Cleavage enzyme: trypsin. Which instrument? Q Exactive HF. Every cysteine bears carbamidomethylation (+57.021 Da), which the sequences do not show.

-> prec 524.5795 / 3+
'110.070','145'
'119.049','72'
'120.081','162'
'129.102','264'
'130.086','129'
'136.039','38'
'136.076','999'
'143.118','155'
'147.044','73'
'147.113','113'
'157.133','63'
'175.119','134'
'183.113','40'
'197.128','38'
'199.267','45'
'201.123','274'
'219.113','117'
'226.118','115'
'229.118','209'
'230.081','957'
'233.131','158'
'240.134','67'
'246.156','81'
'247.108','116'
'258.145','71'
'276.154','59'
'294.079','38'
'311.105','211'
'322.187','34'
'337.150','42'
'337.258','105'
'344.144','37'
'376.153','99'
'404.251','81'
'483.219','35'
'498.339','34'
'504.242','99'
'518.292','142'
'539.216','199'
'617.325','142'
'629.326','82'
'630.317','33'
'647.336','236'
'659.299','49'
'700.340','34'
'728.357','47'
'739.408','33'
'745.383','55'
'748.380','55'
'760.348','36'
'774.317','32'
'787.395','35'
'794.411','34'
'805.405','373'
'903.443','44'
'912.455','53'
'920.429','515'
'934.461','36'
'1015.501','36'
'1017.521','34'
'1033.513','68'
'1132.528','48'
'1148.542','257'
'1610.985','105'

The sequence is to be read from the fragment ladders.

Neutral precursor mass: 1570.717 Da, from m/z 524.5795 at charge 3+.

y ladder from the C-terminus, baseline water + proton = 19.018:
y1 147.113: +128.095 = K
y2 276.154: +129.041 = E
y3 404.251: +128.097 = K
y4 518.292: +114.041 = N
y5 647.336: +129.044 = E
y6 748.380: +101.044 = T
y7 805.405: +57.025 = G
y8 920.429: +115.024 = D
y9 1033.513: +113.084 = L/I
y10 1148.542: +115.029 = D
Last y -> MH+ (whole peptide): 423.18 = an unresolved gap

b ladder (N-terminus first), start = proton (1.007):
b2 311.105: +310.098 = a gap (could be M(+15.99) + Y, in either order)
b4 539.216: +228.111 = a gap (could be D + L/I, or E + V, or M + P, in either order)

Across the two ladders, b 311.105 to the complement of y 1148.542: 113.08 = L/I

Putting the steps together: <310.098>LDLDGTENKEK. This is not a full sequence. I and L are not distinguished.

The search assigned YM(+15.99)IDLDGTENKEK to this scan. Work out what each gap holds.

YM(+15.99) accounts for the 310.098 gap (calc. 310.099).
Total: 1570.718 Da calculated, 1570.717 Da from the precursor.

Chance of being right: 99%
Peak annotations: {"129.102": "y1-H2O", "130.086": "y1-NH3", "136.076": "Y immonium", "147.113": "y1", "201.123": "ID-CO internal", "229.118": "ID internal", "247.108": "b2-CH4SO", "258.145": "y2-H2O", "276.154": "y2", "311.105": "b2", "344.144": "DLD internal", "376.153": "M(+15.99)ID internal", "404.251": "y3", "518.292": "y4", "539.216": "b4", "629.326": "y5-H2O", "647.336": "y5", "748.380": "y6", "760.348": "b7-CH4SO", "787.395": "y7-H2O", "805.405": "y7", "920.429": "y8", "1015.501": "y9-H2O", "1033.513": "y9", "1148.542": "y10"}